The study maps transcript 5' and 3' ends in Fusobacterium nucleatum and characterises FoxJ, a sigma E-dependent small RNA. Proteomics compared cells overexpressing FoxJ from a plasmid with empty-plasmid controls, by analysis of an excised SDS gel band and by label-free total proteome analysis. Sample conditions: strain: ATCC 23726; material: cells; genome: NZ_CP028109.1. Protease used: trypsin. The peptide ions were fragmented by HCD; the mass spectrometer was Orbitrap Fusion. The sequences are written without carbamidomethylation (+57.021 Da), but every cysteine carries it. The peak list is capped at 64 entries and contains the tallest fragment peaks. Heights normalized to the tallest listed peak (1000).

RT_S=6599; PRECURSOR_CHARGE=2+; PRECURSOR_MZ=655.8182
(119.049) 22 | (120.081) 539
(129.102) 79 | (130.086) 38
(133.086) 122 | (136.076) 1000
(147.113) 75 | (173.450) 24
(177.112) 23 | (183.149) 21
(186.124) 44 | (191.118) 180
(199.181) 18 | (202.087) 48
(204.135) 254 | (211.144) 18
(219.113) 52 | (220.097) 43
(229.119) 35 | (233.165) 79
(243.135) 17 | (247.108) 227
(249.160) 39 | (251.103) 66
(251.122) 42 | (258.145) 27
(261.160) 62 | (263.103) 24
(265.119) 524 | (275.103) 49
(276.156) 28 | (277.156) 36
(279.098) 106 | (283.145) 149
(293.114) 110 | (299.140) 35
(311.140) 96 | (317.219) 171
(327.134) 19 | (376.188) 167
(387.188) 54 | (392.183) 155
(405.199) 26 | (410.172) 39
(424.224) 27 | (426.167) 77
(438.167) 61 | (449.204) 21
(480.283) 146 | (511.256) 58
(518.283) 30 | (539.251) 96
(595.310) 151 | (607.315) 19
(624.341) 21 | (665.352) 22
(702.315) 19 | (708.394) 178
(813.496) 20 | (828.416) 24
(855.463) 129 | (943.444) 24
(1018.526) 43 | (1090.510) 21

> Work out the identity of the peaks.
* 147.113 = y(1) +K
* 204.135 = y(2) +G
* 317.219 = y(3) +L
* 480.283 = y(4) +Y
* 595.310 = y(5) +D
* 708.394 = y(6) +L
* 855.463 = y(7) +F
* 1018.526 = y(8) +Y
* 293.114 = b(2) +EY
* 129.102 = y(1)-H2O
* 130.086 = y(1)-NH3
* 186.124 = y(2)-H2O
* 275.103 = b(2)-H2O
* 438.167 = b(3)-H2O
* 265.119 = a(2)
* 229.119 = int. LD
* 233.165 = int. FL-CO
* 249.160 = int. YL-CO
* 251.103 = int. DY-CO
* 261.160 = int. FL
* 277.156 = int. YL
* 279.098 = int. DY
* 283.145 = int. YF-CO
* 299.140 = int. YY-CO
* 311.140 = int. YF
* 327.134 = int. YY
* 376.188 = int. FLD
* 392.183 = int. LDY
* 424.224 = int. YFL
* 449.204 = int. DYLG
* 539.251 = int. YFLD
* 120.081 = imm F
* 136.076 = imm Y

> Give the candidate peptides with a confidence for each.
EYYFLDYLGK
Confidence: 0.99
Alternatives: none
Another precursor seems to contribute: AFFDYFIEEK, 2+, precursor 654.81. Ions: b(2) 219.113, y(2) 276.156, y(3) 405.199, y(4) 518.283, y(5) 665.352, y(6) 828.416, y(7) 943.444, y(8) 1090.510